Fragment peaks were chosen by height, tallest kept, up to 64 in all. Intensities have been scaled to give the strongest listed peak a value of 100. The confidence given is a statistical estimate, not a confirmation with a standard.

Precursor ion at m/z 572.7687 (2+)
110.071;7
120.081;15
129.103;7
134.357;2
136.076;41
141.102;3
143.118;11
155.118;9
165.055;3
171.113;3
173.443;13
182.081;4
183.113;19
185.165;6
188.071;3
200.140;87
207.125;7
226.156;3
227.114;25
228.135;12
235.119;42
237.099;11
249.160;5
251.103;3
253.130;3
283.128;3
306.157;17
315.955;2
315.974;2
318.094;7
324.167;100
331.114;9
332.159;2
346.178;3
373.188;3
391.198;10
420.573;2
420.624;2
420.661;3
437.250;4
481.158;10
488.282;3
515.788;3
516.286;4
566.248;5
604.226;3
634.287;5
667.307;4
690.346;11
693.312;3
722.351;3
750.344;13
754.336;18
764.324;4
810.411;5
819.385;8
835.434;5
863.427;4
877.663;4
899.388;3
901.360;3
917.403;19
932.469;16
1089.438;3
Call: NLYSDDIPHA
Reliability: confident, 99%
Mods: none | Matched intensity: 62% | Bonds covered: 6 of 9 | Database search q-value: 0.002 | Species: Homo sapiens
Identified fragments: 110.071: immonium H | 136.076: immonium Y | 200.140: a2 | 207.125: int. PH-CO | 227.114: y2 | 228.135: b2 | 235.119: int. PH | 251.103: int. YS | 306.157: y3-H2O | 318.094: int. SDD | 324.167: y3 | 373.188: b3-H2O | 391.198: b3 | 437.250: y4 | 481.158: int. YSDD | 667.307: y6 | 754.336: y7 | 899.388: y8-H2O | 917.403: y8

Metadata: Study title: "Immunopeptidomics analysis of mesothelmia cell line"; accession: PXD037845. Sample species: Homo sapiens. HLA class I immunopeptidome of a patient-derived epithelioid mesothelioma cell line, explored to find candidate tumor antigens (cancer testis antigens, endogenous retrovirus-derived and modified peptides) for vaccines. HLA-I peptides were immunoprecipitated from one cell line and fractionated into 10 pooled RP-HPLC fractions, each analysed by LC-MS/MS. Undigested sample; no protease applied. Spectra were acquired on Orbitrap Fusion.